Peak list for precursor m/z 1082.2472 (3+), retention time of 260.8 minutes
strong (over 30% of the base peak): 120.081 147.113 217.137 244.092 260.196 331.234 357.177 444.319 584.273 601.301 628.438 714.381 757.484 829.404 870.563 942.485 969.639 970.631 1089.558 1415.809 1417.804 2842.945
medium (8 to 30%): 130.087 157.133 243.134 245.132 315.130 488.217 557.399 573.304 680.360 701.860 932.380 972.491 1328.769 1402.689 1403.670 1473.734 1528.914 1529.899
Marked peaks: {"Imm-F": 120.081, "y1-NH3": 130.087, "y1": 147.113, "a2": 217.137, "internal LE": 243.134, "internal EN": 244.092, "b2": 245.132, "y2": 260.196, "internal AAGD": 315.130, "y3": 331.234, "internal LEN": 357.177, "y4": 444.319, "b4": 488.217, "y5": 557.399, "a5": 573.304, "b5-NH3": 584.273, "b5": 601.301, "y6": 628.438, "b6": 714.381, "y7": 757.484, "b7": 829.404, "y8": 870.563, "b8": 942.485, "y9": 969.639, "b9": 1089.558, "y12": 1328.769, "b12": 1402.689, "y13": 1415.809, "b13": 1473.734, "y14": 1528.914}
Sequence: MLENIIDLFNQAAGDAISDMLVIEAILALK
Probability correct: 99%
Modified residues: none | Molecular formula: C145H242N34O45S2 | Calculated monoisotopic mass: 3243.7135 Da | Cleavages seen: 21 of 29 | From protein: Phosphoacetylglucosamine mutase (PGM3, O95394) | Residues: 404-433 | Organism: Homo sapiens | Neutral mass: 3243.720 Da | Stretches of unproven order: M1-L2, E3-N4, N10-A12, G14-A16, D19-L21

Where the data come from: The sample was prepared from Homo sapiens. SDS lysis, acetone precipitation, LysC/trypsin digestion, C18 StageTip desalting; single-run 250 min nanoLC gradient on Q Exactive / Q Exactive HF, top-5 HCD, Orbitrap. Digestion: trypsin. Fragmentation used: HCD.